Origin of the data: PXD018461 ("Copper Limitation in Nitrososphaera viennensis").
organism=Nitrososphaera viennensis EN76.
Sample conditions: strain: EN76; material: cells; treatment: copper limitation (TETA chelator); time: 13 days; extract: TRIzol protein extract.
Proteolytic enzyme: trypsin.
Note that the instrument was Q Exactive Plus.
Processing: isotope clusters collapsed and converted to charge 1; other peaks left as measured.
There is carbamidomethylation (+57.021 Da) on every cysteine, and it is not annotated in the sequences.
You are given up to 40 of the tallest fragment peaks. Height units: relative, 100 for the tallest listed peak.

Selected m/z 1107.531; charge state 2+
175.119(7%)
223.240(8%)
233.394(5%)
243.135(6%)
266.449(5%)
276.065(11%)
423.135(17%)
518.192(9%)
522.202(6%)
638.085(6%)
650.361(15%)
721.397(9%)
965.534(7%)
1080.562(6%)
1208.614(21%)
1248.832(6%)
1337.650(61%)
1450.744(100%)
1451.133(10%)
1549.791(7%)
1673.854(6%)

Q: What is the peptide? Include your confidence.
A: {"LECDFVLEQDMLASFLQR": 0.99}

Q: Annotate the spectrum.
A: 175.119 is y1 | 650.361 is y5 | 721.397 is y6 | 965.534 is y8 | 1080.562 is y9 | 1208.614 is y10 | 1337.650 is y11 | 1450.744 is y12 | 1549.791 is y13 | 243.135 is b2 | 518.192 is b4 | 276.065 is internal CD | 423.135 is internal CDF | 522.202 is internal CDFV

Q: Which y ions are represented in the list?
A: y1, y5, y6, y8, y9, y10, y11, y12 and y13.

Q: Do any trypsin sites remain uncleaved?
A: Missed sites: 0.

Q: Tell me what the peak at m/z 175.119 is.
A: You are looking at y1 at m/z 175.119, which corresponds to the last residue (R), charge 1+.

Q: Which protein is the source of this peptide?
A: Putative HAD-superfamily hydrolase, subfamily IIB (NVIE_012220, A0A060HJM1), residues 248 to 265.